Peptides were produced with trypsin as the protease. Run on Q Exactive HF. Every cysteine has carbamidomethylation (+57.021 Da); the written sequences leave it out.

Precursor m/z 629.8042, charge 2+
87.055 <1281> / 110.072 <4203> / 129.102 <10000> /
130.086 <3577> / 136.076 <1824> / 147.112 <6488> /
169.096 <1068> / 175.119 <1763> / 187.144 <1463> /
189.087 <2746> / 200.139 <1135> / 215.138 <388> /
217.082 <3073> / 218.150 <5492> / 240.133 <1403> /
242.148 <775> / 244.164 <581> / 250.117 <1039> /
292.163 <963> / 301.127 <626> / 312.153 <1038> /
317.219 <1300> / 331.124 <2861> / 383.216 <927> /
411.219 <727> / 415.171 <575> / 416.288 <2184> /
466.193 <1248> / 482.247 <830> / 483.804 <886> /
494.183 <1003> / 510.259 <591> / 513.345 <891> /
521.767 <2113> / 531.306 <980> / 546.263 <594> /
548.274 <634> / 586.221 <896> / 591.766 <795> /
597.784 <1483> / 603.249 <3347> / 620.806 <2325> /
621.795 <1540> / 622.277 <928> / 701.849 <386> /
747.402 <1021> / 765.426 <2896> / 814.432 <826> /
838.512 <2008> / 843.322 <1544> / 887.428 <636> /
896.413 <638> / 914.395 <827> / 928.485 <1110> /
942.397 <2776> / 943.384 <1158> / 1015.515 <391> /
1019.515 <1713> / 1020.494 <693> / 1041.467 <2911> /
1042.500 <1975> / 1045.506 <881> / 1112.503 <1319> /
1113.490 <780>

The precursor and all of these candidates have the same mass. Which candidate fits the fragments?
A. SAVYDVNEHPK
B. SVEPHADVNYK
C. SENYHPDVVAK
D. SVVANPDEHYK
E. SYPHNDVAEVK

Option C, SENYHPDVVAK. Looking at matched b and y ions, we get 4 for A, 2 for B, 16 for C, 2 for D and 2 for E.

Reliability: 99%
Assigned peaks: imm. N at 87.055; imm. H at 110.072; y1-H2O at 129.102; y1-NH3 at 130.086; imm. Y at 136.076; y1 at 147.112; a2 at 189.087; y2-H2O at 200.139; b2 at 217.082; y2 at 218.150; int(YH) at 301.127; int(PDV) at 312.153; y3 at 317.219; b3 at 331.124; y7^2 at 383.216; int(NYH) at 415.171; y4 at 416.288; a4 at 466.193; b4 at 494.183; y9^2 at 521.767; y5 at 531.306; prec-H2O^2 at 620.806; y7-H2O at 747.402; y7 at 765.426; b7 at 843.322; a8 at 914.395; y8 at 928.485; b8 at 942.397; b9 at 1041.467; b10 at 1112.503